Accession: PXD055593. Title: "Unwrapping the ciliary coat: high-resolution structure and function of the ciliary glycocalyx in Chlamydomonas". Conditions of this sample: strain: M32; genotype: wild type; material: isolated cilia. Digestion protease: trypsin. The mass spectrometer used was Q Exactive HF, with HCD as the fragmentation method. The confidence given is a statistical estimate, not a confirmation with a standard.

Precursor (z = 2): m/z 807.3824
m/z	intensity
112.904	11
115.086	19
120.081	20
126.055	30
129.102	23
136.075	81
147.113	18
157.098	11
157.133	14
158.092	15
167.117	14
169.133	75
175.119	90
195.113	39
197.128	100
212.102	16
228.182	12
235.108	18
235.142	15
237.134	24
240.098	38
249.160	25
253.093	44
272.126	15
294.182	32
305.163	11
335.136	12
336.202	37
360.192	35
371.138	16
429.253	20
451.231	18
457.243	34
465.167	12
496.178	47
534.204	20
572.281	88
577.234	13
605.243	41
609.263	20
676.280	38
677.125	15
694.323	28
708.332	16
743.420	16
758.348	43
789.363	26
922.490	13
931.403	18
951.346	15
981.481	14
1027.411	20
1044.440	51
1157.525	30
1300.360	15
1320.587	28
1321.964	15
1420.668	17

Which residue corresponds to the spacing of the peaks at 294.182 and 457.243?
The gap equals 163.061 and corresponds to tyrosine (Y), which has a residue mass of 163.063.

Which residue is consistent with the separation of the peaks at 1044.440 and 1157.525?
The difference is 113.085, which corresponds to leucine or isoleucine (L/I), residue mass 113.084.

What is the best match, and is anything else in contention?
- PPVYINGDADAYYR: 99%

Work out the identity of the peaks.
136.075 is Y immonium | 158.092 is y1-NH3 | 167.117 is a2 | 175.119 is y1 | 195.113 is b2 | 294.182 is b3 | 360.192 is int. PVY | 429.253 is a4 | 457.243 is b4 | 572.281 is y4 | 758.348 is y6 | 1027.411 is y9-NH3 | 1044.440 is y9 | 1157.525 is y10 | 1320.587 is y11